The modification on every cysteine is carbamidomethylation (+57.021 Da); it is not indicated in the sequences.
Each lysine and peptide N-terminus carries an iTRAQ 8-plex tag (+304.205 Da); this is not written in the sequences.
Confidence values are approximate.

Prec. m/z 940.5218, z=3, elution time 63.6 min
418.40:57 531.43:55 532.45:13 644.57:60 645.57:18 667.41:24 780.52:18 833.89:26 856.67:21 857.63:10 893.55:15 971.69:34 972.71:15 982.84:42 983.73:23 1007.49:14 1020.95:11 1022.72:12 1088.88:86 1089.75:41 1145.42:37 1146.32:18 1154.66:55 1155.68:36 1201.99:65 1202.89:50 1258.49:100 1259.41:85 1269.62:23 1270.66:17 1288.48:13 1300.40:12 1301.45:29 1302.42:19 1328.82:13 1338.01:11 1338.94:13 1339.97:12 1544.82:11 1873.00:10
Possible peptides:
1) LLLPDDFKDFNLLYEEAR (0.99)
Mods: only the fixed ones
Chemical formula: C117[13C]14H203N29[15N]2O37
Mass error: +2.5 ppm
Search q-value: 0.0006
From protein: Kctd15 protein (Kctd15, B5DF44)
Position in protein: 122-139
Marked peaks: y15++ 1088.88, y17++ 1201.99, b3 644.57, b1 418.40, b2 531.43, y9 1154.66, y13++ 982.84, y16++ 1145.42, y9 isotope 1155.68, b6 971.69, b9++ 833.89, y5 667.41, y10 1269.62, b5 856.67, y6 780.52, b3 isotope 645.57, y10 isotope 1270.66, y7 893.55, b6 isotope 972.71, y8 1007.49, b2 isotope 532.45, b12++ 1020.95, b5 isotope 857.63

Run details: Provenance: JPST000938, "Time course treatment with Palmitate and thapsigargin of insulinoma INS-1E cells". The specimen is from Rattus rattus. Sample details: material: INS-1E insulinoma cells; strain: INS-1E. For digestion, trypsin was used. Acquisition details: instrument LTQ Orbitrap Velos, fragmentation CID. Fragment masses are of low resolution, good to about 0.5 m/z.